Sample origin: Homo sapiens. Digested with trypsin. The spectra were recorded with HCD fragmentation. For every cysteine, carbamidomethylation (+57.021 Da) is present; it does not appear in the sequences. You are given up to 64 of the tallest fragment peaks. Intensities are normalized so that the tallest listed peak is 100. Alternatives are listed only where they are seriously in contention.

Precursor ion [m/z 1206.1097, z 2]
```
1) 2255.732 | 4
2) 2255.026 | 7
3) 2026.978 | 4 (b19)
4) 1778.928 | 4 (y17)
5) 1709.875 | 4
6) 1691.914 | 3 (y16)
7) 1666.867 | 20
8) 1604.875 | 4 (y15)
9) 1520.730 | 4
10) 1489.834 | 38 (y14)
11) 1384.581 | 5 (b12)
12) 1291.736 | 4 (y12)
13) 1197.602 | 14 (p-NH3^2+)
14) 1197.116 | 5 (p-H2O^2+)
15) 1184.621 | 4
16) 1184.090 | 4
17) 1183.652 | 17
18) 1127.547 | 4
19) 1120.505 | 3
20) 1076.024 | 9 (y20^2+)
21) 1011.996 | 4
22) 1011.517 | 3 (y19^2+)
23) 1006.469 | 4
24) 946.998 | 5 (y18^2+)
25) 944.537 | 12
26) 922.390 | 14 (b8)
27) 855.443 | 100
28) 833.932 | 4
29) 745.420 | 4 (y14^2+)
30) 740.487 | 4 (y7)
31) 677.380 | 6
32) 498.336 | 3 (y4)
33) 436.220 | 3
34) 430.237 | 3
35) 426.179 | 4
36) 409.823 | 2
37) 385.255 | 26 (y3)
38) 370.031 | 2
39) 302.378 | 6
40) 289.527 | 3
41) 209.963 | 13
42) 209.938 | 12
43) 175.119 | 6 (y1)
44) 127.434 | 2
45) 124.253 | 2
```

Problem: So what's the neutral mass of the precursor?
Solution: Multiplying (m/z − 1.00728) by 2 gives a neutral mass of 2410.205 Da.

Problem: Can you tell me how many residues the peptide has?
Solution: 22 residues long.

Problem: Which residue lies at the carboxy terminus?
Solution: R = arginine.

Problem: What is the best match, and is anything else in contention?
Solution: FLEENSSDPTYTSSLGGKIPIR
Confidence: 0.99

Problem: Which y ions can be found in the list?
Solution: y1, y3, y4, y7, y12, y14, y15, y16, y17, y18, y19 and y20.